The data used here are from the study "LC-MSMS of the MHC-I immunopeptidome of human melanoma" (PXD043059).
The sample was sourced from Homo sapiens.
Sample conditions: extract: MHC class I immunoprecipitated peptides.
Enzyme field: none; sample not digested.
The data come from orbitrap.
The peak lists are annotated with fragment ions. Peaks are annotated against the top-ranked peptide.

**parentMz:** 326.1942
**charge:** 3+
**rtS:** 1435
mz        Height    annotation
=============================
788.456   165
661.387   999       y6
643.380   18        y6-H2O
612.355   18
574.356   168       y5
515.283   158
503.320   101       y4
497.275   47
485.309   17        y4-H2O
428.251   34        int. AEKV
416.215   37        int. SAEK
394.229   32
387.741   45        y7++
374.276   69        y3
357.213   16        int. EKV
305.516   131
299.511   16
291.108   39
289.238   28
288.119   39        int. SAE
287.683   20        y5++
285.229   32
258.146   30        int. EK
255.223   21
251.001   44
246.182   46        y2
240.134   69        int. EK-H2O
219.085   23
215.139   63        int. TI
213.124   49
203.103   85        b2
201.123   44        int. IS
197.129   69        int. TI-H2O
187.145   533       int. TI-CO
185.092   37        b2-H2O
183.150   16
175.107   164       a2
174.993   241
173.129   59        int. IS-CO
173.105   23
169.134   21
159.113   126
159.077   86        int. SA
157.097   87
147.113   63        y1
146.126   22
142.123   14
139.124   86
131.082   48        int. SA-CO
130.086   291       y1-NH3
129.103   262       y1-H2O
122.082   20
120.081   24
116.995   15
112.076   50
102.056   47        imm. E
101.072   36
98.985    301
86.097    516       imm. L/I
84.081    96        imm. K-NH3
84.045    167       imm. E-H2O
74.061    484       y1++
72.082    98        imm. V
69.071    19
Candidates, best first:
1. TTISAEKVK, secure
Formula: C42H77N11O15; Share of listed intensity explained: 72%; Cleavages seen: 7 of 8; Taxon: Homo sapiens; Neutral mass: 975.561 Da; Order not shown by the fragments: none